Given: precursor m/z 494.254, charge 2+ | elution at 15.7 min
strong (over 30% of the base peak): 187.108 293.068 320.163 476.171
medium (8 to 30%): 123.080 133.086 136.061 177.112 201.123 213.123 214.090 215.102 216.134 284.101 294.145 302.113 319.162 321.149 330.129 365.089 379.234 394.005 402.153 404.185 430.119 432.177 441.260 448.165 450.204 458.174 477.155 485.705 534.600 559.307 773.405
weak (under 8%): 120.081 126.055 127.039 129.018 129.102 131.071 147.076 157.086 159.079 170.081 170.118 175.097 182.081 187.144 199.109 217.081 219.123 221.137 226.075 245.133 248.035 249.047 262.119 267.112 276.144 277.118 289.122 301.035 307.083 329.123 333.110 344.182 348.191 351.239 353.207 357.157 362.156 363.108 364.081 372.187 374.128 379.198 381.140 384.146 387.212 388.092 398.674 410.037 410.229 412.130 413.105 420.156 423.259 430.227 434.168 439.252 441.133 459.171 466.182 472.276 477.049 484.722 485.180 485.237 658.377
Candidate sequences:
1. DVDVSKPDL	90%
Mods: none; Intensity explained: 12%; Bonds covered: 5 of 8; Taxon: Homo sapiens; Measured neutral mass: 986.493 Da
Marked peaks: 187.108 is a2, 215.102 is b2, 330.129 is b3, 344.182 is y3, 472.276 is y4, 559.307 is y5, 658.377 is y6, 773.405 is y7

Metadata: The sample under study is from Homo sapiens. The sample: strain: A375; material: melanoma cells; genotype: wild type; extract: MHC class I immunopeptides (mild acid elution); method: Orbitrap Astral, data dependent acquisition. No enzymatic digestion preceded the measurement of these peptides. Ions fragmented via HCD.